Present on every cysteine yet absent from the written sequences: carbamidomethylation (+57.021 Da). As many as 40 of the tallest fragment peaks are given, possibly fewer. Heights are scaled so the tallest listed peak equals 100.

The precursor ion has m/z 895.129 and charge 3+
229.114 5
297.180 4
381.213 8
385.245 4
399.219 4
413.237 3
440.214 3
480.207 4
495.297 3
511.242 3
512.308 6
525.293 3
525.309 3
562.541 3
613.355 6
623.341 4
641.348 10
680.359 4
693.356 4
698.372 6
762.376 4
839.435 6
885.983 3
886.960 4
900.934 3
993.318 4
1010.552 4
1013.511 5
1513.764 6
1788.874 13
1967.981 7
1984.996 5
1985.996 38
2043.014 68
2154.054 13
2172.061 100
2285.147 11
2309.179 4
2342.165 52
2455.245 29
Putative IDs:
* EVLGIEGPVDAAFVCADHHIAHVVK	90%
Modified residues: only the fixed ones | Formula: C120H187N33O35S | Calculated monoisotopic mass: 2682.3588 Da | Intensity explained: 79% | Bond coverage: 7 of 24 | Precursor neutral mass: 2682.365 Da
Labelled peaks: b4-H2O+ at 381.213, b4+ at 399.219, LGIE internal at 413.237, b5+ at 512.308, a6+ at 613.355, b6-H2O+ at 623.341, b6+ at 641.348, b7-H2O+ at 680.359, y12++ at 693.356, b7+ at 698.372, y18-H2O+ at 1967.981, y18+ at 1985.996, y19+ at 2043.014, y20-H2O+ at 2154.054, y20+ at 2172.061, y21+ at 2285.147, y22+ at 2342.165, y23+ at 2455.245

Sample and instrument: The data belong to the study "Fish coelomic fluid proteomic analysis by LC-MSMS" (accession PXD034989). Proteins were subjected to digestion with trypsin. Mass spectrometer used: timsTOF Pro.